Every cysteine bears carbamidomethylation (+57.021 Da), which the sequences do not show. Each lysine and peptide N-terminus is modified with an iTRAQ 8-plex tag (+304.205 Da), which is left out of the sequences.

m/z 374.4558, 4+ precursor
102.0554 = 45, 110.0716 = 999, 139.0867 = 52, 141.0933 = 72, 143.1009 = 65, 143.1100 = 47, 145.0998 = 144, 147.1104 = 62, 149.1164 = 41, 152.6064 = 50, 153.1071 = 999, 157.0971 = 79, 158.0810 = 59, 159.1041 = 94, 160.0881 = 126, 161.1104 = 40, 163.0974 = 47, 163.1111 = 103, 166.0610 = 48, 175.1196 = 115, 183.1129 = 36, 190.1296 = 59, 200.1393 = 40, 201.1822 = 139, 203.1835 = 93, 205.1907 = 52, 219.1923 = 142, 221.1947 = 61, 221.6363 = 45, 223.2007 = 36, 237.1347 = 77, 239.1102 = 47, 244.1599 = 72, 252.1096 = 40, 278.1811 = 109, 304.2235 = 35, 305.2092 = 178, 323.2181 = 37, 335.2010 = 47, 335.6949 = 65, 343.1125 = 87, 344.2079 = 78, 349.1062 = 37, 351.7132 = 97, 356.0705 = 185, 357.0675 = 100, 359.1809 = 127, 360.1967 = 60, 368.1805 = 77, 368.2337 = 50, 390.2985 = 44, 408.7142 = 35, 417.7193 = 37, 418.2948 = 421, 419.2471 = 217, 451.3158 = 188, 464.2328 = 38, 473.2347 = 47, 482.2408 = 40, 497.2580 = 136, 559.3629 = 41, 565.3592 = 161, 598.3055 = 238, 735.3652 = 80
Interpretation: NLEVHTHNAR
ID confidence: 0.99
Lower-ranked matches: n/a
PTMs: only the fixed ones; Share of listed intensity explained: 27%; Backbone bonds with an ion: 7 of 9; Protein: Aminopeptidase NAALADL1 (C7M84_003070, A0A423TP75); Protein's organism: Penaeus vannamei; Order not fixed by the main ion series: N1-L2, N8-A9
Fragment matches:
175.1196: y1
360.1967: y3
497.2580: y4
598.3055: y5
735.3652: y6
417.7193: y7^2+
482.2408: y8^2+
359.1809: y6-18^2+
408.7142: y7-18^2+
473.2347: y8-18^2+
102.0554: imm. E
110.0716: imm. H

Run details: Derived from Penaeus vannamei. Sample details: material: hepatopancreas; treatment: white spot syndrome virus infection; time: 12 h post infection. Enzyme: trypsin. Acquisition was done on Q Exactive HF.